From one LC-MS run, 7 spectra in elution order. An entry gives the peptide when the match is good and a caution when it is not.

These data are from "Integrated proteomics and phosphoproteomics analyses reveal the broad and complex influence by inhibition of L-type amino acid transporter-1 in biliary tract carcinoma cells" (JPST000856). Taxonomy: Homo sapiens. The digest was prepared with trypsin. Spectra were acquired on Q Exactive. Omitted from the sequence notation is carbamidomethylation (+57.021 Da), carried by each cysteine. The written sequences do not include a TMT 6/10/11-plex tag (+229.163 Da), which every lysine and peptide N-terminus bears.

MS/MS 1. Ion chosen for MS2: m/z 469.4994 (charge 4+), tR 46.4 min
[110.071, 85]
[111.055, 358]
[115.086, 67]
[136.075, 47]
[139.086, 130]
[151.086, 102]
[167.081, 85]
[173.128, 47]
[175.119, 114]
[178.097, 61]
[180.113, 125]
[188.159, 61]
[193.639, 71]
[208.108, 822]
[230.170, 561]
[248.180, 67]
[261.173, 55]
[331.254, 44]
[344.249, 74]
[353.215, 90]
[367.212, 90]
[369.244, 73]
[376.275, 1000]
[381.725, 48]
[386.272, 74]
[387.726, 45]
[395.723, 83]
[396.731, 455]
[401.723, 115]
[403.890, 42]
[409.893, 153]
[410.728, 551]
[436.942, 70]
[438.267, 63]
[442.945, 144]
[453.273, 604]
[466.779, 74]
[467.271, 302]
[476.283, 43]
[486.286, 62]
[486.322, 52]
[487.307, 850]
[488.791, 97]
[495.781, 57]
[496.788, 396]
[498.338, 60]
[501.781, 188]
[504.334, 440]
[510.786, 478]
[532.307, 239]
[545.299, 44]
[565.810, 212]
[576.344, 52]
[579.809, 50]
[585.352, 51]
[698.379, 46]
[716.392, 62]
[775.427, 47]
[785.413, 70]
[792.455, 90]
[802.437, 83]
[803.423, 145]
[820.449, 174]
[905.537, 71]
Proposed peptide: RYPSSIS(ph)SSPQK, probability 65%; alternatively RYPSSISSS(ph)PQK, probability 20%; alternatively RYPSSISS(ph)SPQK, probability 15%
Observed mass: 1873.968 Da
Assignments, assuming the first:
[110.071, 85] = n/a
[111.055, 358] = n/a
[115.086, 67] = n/a
[136.075, 47] = immonium Y
[139.086, 130] = n/a
[151.086, 102] = n/a
[167.081, 85] = n/a
[173.128, 47] = n/a
[175.119, 114] = n/a
[178.097, 61] = n/a
[180.113, 125] = n/a
[188.159, 61] = n/a
[193.639, 71] = b1²⁺
[208.108, 822] = n/a
[230.170, 561] = tag ion
[248.180, 67] = n/a
[261.173, 55] = n/a
[331.254, 44] = n/a
[344.249, 74] = n/a
[353.215, 90] = n/a
[367.212, 90] = b4²⁺
[369.244, 73] = n/a
[376.275, 1000] = y1
[381.725, 48] = n/a
[386.272, 74] = b1
[387.726, 45] = n/a
[395.723, 83] = n/a
[396.731, 455] = n/a
[401.723, 115] = b5-H2O²⁺
[403.890, 42] = n/a
[409.893, 153] = n/a
[410.728, 551] = b5²⁺
[436.942, 70] = n/a
[438.267, 63] = n/a
[442.945, 144] = n/a
[453.273, 604] = n/a
[466.779, 74] = n/a
[467.271, 302] = b6²⁺
[476.283, 43] = n/a
[486.286, 62] = n/a
[486.322, 52] = y2-H2O
[487.307, 850] = y2-NH3
[488.791, 97] = n/a
[495.781, 57] = n/a
[496.788, 396] = n/a
[498.338, 60] = n/a
[501.781, 188] = b7-H3PO4²⁺
[504.334, 440] = y2
[510.786, 478] = n/a
[532.307, 239] = b2-NH3
[545.299, 44] = b8-H3PO4²⁺
[565.810, 212] = n/a
[576.344, 52] = n/a
[579.809, 50] = n/a
[585.352, 51] = n/a
[698.379, 46] = n/a
[716.392, 62] = b4-NH3
[775.427, 47] = n/a
[785.413, 70] = n/a
[792.455, 90] = a5
[802.437, 83] = b5-H2O
[803.423, 145] = b5-NH3
[820.449, 174] = b5
[905.537, 71] = n/a

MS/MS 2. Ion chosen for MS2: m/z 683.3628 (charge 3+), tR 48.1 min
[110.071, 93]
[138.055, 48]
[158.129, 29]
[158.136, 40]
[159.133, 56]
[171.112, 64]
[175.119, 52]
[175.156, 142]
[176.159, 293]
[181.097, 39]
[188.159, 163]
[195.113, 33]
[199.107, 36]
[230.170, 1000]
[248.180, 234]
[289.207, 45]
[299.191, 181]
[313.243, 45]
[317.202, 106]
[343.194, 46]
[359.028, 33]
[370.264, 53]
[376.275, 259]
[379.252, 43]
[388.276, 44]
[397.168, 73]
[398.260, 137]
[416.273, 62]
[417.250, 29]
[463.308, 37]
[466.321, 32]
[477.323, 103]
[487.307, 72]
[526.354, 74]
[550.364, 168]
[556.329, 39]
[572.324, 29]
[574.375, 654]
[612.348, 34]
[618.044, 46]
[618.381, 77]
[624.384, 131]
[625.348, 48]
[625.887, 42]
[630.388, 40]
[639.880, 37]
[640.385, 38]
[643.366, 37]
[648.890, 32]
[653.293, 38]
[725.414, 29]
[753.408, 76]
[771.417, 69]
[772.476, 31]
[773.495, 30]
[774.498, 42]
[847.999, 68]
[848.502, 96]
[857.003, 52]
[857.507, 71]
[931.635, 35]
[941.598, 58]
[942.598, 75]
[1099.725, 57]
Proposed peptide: SVAS(ph)S(ph)QPAKPTK, probability 98%
Modifications: phosphorylation on S4 and phosphorylation on S5; Calculated mass: 2047.0725 Da; Mass error: -2.9 ppm; Bonds covered: 8 of 11; Observed mass: 2047.067 Da
Assignments:
[110.071, 93] = n/a
[138.055, 48] = n/a
[158.129, 29] = n/a
[158.136, 40] = n/a
[159.133, 56] = n/a
[171.112, 64] = n/a
[175.119, 52] = n/a
[175.156, 142] = n/a
[176.159, 293] = n/a
[181.097, 39] = n/a
[188.159, 163] = n/a
[195.113, 33] = n/a
[199.107, 36] = n/a
[230.170, 1000] = tag ion
[248.180, 234] = n/a
[289.207, 45] = a1
[299.191, 181] = n/a
[313.243, 45] = n/a
[317.202, 106] = b1
[343.194, 46] = n/a
[359.028, 33] = n/a
[370.264, 53] = n/a
[376.275, 259] = y1
[379.252, 43] = n/a
[388.276, 44] = a2
[397.168, 73] = n/a
[398.260, 137] = b2-H2O
[416.273, 62] = b2
[417.250, 29] = n/a
[463.308, 37] = n/a
[466.321, 32] = y4²⁺
[477.323, 103] = y2
[487.307, 72] = b3
[526.354, 74] = int. PAK
[550.364, 168] = y6²⁺
[556.329, 39] = b4-H3PO4
[572.324, 29] = n/a
[574.375, 654] = y3
[612.348, 34] = n/a
[618.044, 46] = n/a
[618.381, 77] = n/a
[624.384, 131] = n/a
[625.348, 48] = n/a
[625.887, 42] = n/a
[630.388, 40] = n/a
[639.880, 37] = n/a
[640.385, 38] = n/a
[643.366, 37] = n/a
[648.890, 32] = n/a
[653.293, 38] = n/a
[725.414, 29] = n/a
[753.408, 76] = n/a
[771.417, 69] = n/a
[772.476, 31] = n/a
[773.495, 30] = n/a
[774.498, 42] = n/a
[847.999, 68] = n/a
[848.502, 96] = n/a
[857.003, 52] = n/a
[857.507, 71] = n/a
[931.635, 35] = y4
[941.598, 58] = n/a
[942.598, 75] = n/a
[1099.725, 57] = y6

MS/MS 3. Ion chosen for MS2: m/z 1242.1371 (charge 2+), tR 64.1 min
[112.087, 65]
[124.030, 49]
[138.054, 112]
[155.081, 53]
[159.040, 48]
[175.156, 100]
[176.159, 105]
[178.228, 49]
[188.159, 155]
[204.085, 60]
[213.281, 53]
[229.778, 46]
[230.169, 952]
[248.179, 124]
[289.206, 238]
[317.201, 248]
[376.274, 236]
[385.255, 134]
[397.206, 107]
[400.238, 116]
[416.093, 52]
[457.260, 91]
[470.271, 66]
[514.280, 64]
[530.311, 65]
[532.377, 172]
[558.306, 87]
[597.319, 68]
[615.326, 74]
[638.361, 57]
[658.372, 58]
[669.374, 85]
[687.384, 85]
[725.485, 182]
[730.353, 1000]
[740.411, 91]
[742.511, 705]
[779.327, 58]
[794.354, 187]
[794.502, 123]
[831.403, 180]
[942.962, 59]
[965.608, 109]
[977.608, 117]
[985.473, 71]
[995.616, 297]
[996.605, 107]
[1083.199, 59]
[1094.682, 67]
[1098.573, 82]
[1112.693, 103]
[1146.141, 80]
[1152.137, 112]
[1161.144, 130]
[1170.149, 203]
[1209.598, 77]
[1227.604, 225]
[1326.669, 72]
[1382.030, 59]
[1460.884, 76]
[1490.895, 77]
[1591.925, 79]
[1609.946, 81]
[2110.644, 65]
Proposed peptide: SM(ox)GTGDTPGLEVPSS(ph)PLRK, probability 80%; alternatively SM(ox)GTGDTPGLEVPS(ph)SPLRK, probability 5%; alternatively none of these, probability 15%
Observed mass: 2482.260 Da
Assignments, assuming the first:
[112.087, 65] = immonium R-NH3
[124.030, 49] = n/a
[138.054, 112] = n/a
[155.081, 53] = n/a
[159.040, 48] = n/a
[175.156, 100] = n/a
[176.159, 105] = n/a
[178.228, 49] = n/a
[188.159, 155] = n/a
[204.085, 60] = n/a
[213.281, 53] = n/a
[229.778, 46] = n/a
[230.169, 952] = tag ion
[248.179, 124] = n/a
[289.206, 238] = a1
[317.201, 248] = b1
[376.274, 236] = y1
[385.255, 134] = n/a
[397.206, 107] = int. PGLE
[400.238, 116] = b2-CH4SO
[416.093, 52] = n/a
[457.260, 91] = b3-CH4SO
[470.271, 66] = n/a
[514.280, 64] = n/a
[530.311, 65] = n/a
[532.377, 172] = y2
[558.306, 87] = b4-CH4SO
[597.319, 68] = n/a
[615.326, 74] = b5-CH4SO
[638.361, 57] = n/a
[658.372, 58] = n/a
[669.374, 85] = n/a
[687.384, 85] = n/a
[725.485, 182] = y4-NH3
[730.353, 1000] = b6-CH4SO
[740.411, 91] = n/a
[742.511, 705] = y4
[779.327, 58] = n/a
[794.354, 187] = b6
[794.502, 123] = n/a
[831.403, 180] = b7-CH4SO
[942.962, 59] = n/a
[965.608, 109] = n/a
[977.608, 117] = n/a
[985.473, 71] = b9-CH4SO
[995.616, 297] = y7-H3PO4
[996.605, 107] = n/a
[1083.199, 59] = n/a
[1094.682, 67] = y8-H3PO4
[1098.573, 82] = n/a
[1112.693, 103] = n/a
[1146.141, 80] = n/a
[1152.137, 112] = n/a
[1161.144, 130] = n/a
[1170.149, 203] = n/a
[1209.598, 77] = n/a
[1227.604, 225] = b11-CH4SO
[1326.669, 72] = b12-CH4SO
[1382.030, 59] = n/a
[1460.884, 76] = n/a
[1490.895, 77] = y12-H3PO4
[1591.925, 79] = y13-H3PO4
[1609.946, 81] = n/a
[2110.644, 65] = n/a

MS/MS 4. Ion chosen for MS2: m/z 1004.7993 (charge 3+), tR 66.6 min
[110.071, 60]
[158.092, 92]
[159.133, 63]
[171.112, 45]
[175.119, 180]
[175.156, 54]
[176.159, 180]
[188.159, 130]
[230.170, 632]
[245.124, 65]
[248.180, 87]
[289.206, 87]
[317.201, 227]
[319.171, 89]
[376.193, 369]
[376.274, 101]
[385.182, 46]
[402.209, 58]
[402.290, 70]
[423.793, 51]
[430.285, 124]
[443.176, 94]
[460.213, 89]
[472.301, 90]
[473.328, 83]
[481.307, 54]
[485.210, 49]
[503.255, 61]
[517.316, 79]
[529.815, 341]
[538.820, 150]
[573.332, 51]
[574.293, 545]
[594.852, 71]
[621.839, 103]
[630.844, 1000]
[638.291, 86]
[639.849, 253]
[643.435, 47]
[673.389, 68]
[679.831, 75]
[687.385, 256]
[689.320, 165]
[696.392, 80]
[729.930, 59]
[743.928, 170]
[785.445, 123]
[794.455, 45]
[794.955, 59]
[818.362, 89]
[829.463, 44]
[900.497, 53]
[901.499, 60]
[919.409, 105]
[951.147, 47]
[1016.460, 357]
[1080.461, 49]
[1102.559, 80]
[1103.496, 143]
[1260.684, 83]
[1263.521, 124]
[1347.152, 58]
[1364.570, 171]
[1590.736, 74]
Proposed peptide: SLSKS(ph)DSDLLTCSPTEDATM(ox)GSR, probability 60%; alternatively SLSKSDS(ph)DLLTCSPTEDATM(ox)GSR, probability 35%
Observed mass: 3011.376 Da
Assignments, assuming the first:
[110.071, 60] = n/a
[158.092, 92] = y1-NH3
[159.133, 63] = n/a
[171.112, 45] = n/a
[175.119, 180] = y1
[175.156, 54] = n/a
[176.159, 180] = n/a
[188.159, 130] = n/a
[230.170, 632] = tag ion
[245.124, 65] = y2-NH3
[248.180, 87] = n/a
[289.206, 87] = a1
[317.201, 227] = b1
[319.171, 89] = y3
[376.193, 369] = n/a
[376.274, 101] = n/a
[385.182, 46] = n/a
[402.209, 58] = y4-CH4SO
[402.290, 70] = a2
[423.793, 51] = n/a
[430.285, 124] = b2
[443.176, 94] = int. PTED
[460.213, 89] = n/a
[472.301, 90] = b5-H3PO4²⁺
[473.328, 83] = n/a
[481.307, 54] = n/a
[485.210, 49] = n/a
[503.255, 61] = y5-CH4SO
[517.316, 79] = b3
[529.815, 341] = b6-H3PO4²⁺
[538.820, 150] = n/a
[573.332, 51] = b7-H3PO4²⁺
[574.293, 545] = y6-CH4SO
[594.852, 71] = n/a
[621.839, 103] = n/a
[630.844, 1000] = b8-H3PO4²⁺
[638.291, 86] = y6
[639.849, 253] = n/a
[643.435, 47] = n/a
[673.389, 68] = n/a
[679.831, 75] = b8²⁺
[687.385, 256] = b9-H3PO4²⁺
[689.320, 165] = y7-CH4SO
[696.392, 80] = n/a
[729.930, 59] = n/a
[743.928, 170] = b10-H3PO4²⁺
[785.445, 123] = n/a
[794.455, 45] = b11-H3PO4²⁺
[794.955, 59] = b11-H3PO4²⁺+i
[818.362, 89] = y8-CH4SO
[829.463, 44] = n/a
[900.497, 53] = n/a
[901.499, 60] = n/a
[919.409, 105] = y9-CH4SO
[951.147, 47] = n/a
[1016.460, 357] = y10-CH4SO
[1080.461, 49] = y10
[1102.559, 80] = n/a
[1103.496, 143] = y11-CH4SO
[1260.684, 83] = b8-H3PO4
[1263.521, 124] = y12-CH4SO
[1347.152, 58] = n/a
[1364.570, 171] = y13-CH4SO
[1590.736, 74] = y15-CH4SO

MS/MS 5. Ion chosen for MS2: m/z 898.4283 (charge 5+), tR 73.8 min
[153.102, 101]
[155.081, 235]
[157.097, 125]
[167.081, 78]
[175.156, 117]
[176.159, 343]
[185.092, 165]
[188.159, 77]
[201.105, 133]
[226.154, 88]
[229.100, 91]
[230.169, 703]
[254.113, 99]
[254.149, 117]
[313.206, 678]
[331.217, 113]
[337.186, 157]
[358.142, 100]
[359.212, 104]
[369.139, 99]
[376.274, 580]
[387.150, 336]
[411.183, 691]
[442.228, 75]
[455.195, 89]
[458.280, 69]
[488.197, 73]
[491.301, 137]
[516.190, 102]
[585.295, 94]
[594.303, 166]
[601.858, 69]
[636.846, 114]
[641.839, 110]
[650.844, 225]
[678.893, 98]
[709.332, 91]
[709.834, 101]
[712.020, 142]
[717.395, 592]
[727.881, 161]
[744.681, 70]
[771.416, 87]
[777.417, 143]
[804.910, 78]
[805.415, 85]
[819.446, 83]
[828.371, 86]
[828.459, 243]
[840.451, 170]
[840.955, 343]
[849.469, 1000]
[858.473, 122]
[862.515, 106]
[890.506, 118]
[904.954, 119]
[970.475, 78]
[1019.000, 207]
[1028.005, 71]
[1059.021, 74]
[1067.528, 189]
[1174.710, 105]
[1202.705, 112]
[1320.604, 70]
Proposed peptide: T(ph)PPRDLPTIPGVTSPSSDEPPMEASQSHLRNS(ph)PEDK, probability 65%; alternatively T(ph)PPRDLPTIPGVTSPSSDEPPMEASQS(ph)HLRNSPEDK, probability 15%; alternatively T(ph)PPRDLPTIPGVTSPSSDEPPMEAS(ph)QSHLRNSPEDK, probability 10%; alternatively none of these, probability 10%
Observed mass: 4487.105 Da
Assignments, assuming the first:
[153.102, 101] = n/a
[155.081, 235] = n/a
[157.097, 125] = n/a
[167.081, 78] = n/a
[175.156, 117] = n/a
[176.159, 343] = n/a
[185.092, 165] = n/a
[188.159, 77] = n/a
[201.105, 133] = n/a
[226.154, 88] = n/a
[229.100, 91] = n/a
[230.169, 703] = tag ion
[254.113, 99] = n/a
[254.149, 117] = int. PGV
[313.206, 678] = n/a
[331.217, 113] = n/a
[337.186, 157] = n/a
[358.142, 100] = int. PME
[359.212, 104] = n/a
[369.139, 99] = n/a
[376.274, 580] = y1
[387.150, 336] = int. PSSD
[411.183, 691] = b1
[442.228, 75] = int. PGVTS
[455.195, 89] = int. EPPM
[458.280, 69] = n/a
[488.197, 73] = n/a
[491.301, 137] = y2
[516.190, 102] = int. PSSDE
[585.295, 94] = b8-H2O²⁺
[594.303, 166] = b8²⁺
[601.858, 69] = b9-H3PO4²⁺
[636.846, 114] = n/a
[641.839, 110] = b9-H2O²⁺
[650.844, 225] = b9²⁺
[678.893, 98] = b11-H3PO4²⁺
[709.332, 91] = n/a
[709.834, 101] = n/a
[712.020, 142] = n/a
[717.395, 592] = y4
[727.881, 161] = b11²⁺
[744.681, 70] = y17³⁺
[771.416, 87] = n/a
[777.417, 143] = b12²⁺
[804.910, 78] = y12-H3PO4²⁺
[805.415, 85] = y12-H3PO4²⁺+i
[819.446, 83] = n/a
[828.371, 86] = n/a
[828.459, 243] = n/a
[840.451, 170] = n/a
[840.955, 343] = n/a
[849.469, 1000] = n/a
[858.473, 122] = n/a
[862.515, 106] = n/a
[890.506, 118] = n/a
[904.954, 119] = y14-H3PO4²⁺
[970.475, 78] = y15-H3PO4²⁺
[1019.000, 207] = y16-H3PO4²⁺
[1028.005, 71] = n/a
[1059.021, 74] = n/a
[1067.528, 189] = y17-H3PO4²⁺
[1174.710, 105] = n/a
[1202.705, 112] = b9-H3PO4
[1320.604, 70] = n/a

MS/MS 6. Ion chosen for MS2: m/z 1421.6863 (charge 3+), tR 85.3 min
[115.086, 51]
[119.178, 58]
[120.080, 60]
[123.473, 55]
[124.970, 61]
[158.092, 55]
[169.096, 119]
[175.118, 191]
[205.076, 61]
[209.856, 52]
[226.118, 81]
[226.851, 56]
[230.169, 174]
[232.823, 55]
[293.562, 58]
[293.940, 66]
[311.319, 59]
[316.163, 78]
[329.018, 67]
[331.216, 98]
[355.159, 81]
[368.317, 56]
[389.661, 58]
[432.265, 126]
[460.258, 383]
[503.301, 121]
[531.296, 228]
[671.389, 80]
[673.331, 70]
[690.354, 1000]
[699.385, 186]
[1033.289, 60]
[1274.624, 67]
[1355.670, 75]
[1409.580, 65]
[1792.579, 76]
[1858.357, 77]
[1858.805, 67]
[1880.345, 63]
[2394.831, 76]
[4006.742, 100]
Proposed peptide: TEAPAPASST(ph)PQEPWPGPTAPSPTSRPPWAVDPAFAER, probability 15%; alternatively TEAPAPASSTPQEPWPGPTAPS(ph)PTSRPPWAVDPAFAER, probability 10%; alternatively TEAPAPAS(ph)STPQEPWPGPTAPSPTSRPPWAVDPAFAER, probability 10%; alternatively TEAPAPASS(ph)TPQEPWPGPTAPSPTSRPPWAVDPAFAER, probability 5%; alternatively none of these, probability 60%
Observed mass: 4262.037 Da
Assignments, assuming the first:
[115.086, 51] = n/a
[119.178, 58] = n/a
[120.080, 60] = immonium F
[123.473, 55] = n/a
[124.970, 61] = n/a
[158.092, 55] = y1-NH3
[169.096, 119] = int. AP
[175.118, 191] = y1
[205.076, 61] = n/a
[209.856, 52] = n/a
[226.118, 81] = int. PQ
[226.851, 56] = n/a
[230.169, 174] = tag ion
[232.823, 55] = n/a
[293.562, 58] = n/a
[293.940, 66] = n/a
[311.319, 59] = n/a
[316.163, 78] = int. PAF
[329.018, 67] = n/a
[331.216, 98] = b1
[355.159, 81] = int. PQE
[368.317, 56] = n/a
[389.661, 58] = n/a
[432.265, 126] = a2
[460.258, 383] = b2
[503.301, 121] = a3
[531.296, 228] = b3
[671.389, 80] = a5
[673.331, 70] = y6-NH3
[690.354, 1000] = y6
[699.385, 186] = b5
[1033.289, 60] = n/a
[1274.624, 67] = n/a
[1355.670, 75] = y12
[1409.580, 65] = n/a
[1792.579, 76] = n/a
[1858.357, 77] = y35-NH3²⁺
[1858.805, 67] = n/a
[1880.345, 63] = n/a
[2394.831, 76] = n/a
[4006.742, 100] = n/a

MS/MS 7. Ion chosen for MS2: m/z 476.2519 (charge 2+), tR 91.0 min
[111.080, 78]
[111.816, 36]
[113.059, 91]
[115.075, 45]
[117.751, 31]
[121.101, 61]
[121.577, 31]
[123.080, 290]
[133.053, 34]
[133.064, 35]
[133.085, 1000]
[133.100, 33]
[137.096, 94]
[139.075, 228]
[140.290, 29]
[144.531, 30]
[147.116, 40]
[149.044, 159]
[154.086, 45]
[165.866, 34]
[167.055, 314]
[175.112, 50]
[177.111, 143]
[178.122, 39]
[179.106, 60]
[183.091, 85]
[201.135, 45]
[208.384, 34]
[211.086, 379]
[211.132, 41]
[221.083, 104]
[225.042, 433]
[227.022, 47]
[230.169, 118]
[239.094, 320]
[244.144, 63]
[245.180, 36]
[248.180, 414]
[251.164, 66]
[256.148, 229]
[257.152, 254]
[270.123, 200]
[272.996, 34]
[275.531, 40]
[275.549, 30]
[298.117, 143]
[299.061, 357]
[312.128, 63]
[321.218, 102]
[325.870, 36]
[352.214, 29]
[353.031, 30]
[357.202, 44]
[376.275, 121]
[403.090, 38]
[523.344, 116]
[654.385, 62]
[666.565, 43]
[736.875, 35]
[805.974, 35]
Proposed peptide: unassigned
Observed mass: 950.489 Da